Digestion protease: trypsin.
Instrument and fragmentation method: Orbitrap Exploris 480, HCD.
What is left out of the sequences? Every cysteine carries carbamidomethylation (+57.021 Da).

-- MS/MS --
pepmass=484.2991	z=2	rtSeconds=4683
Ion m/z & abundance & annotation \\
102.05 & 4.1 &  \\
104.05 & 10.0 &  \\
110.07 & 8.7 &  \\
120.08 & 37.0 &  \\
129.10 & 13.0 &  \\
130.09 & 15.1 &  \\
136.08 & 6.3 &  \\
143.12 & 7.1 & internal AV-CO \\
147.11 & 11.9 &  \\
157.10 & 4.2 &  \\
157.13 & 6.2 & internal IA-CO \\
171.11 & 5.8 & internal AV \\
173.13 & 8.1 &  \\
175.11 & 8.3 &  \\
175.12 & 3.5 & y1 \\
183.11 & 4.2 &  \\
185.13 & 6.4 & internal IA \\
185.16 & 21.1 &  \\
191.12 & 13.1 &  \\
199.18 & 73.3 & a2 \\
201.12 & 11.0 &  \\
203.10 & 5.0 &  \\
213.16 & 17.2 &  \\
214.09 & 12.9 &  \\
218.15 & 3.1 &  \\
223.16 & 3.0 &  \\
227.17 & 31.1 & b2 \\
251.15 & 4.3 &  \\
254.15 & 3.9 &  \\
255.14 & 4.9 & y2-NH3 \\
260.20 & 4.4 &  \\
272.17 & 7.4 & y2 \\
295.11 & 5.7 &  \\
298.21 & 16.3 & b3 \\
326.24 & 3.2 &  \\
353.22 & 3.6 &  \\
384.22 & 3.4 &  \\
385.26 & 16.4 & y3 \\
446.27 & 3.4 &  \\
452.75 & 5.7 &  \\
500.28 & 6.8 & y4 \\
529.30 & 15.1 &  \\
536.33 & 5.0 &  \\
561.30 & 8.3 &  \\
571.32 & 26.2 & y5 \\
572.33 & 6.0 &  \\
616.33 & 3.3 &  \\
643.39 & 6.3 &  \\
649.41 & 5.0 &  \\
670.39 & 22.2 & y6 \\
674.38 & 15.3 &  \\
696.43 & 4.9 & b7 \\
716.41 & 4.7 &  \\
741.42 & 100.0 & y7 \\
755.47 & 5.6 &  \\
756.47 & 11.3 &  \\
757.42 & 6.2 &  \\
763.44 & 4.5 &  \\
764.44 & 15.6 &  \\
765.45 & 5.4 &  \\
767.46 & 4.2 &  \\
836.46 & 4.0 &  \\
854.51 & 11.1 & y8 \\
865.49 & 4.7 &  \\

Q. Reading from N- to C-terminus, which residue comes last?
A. Arginine, R.

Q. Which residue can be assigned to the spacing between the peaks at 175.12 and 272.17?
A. The match is proline (P): gap 97.05, residue mass 97.05.

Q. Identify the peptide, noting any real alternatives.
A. IIAVADIPR
How sure: 99%

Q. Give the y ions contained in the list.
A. y1, y2, y3, y4, y5, y6, y7 and y8.

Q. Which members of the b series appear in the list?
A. b2, b3 and b7.

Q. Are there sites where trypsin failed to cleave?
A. The peptide contains none.